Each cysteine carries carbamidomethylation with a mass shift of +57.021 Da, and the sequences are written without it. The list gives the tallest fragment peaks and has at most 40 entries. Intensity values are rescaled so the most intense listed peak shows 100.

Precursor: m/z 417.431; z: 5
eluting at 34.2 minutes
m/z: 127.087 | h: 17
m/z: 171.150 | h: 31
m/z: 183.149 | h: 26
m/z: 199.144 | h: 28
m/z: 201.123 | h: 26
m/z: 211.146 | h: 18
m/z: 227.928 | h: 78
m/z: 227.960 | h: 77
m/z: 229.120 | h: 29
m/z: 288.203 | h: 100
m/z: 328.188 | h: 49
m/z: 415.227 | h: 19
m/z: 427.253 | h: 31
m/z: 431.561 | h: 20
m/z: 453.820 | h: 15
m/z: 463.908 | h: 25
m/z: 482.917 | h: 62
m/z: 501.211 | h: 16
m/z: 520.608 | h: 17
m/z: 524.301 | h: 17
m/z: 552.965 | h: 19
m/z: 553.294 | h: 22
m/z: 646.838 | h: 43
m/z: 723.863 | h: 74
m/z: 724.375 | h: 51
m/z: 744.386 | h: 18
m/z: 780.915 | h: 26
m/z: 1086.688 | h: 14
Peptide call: VVEVPLGPPRHQAHYDLR - 90%
Mods: none
Chemical formula: C94H147N29O25
Backbone bonds with an ion: 8 of 17
From protein: Alpha-2-HS-glycoprotein (Ahsg, G5BT89)
Organism: Heterocephalus glaber
Peak annotations: 288.20 -> y2; 723.86 -> y12²⁺; 482.92 -> y12³⁺; 328.19 -> b3; 646.84 -> y10²⁺; 427.25 -> b4; 171.15 -> a2; 229.12 -> int(VE); 199.14 -> b2; 183.15 -> int(PL-CO); 201.12 -> int(VE-CO); 463.91 -> y11³⁺; 431.56 -> y10³⁺; 552.97 -> y14³⁺; 211.15 -> int(PL); 524.30 -> b5; 520.61 -> y13³⁺

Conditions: Organisms in this study: Mus musculus and Heterocephalus glaber. Experimental condition: extract: in-gel tryptic digest. Protein digestion was performed with trypsin. Acquired on Orbitrap Exploris 480 with HCD.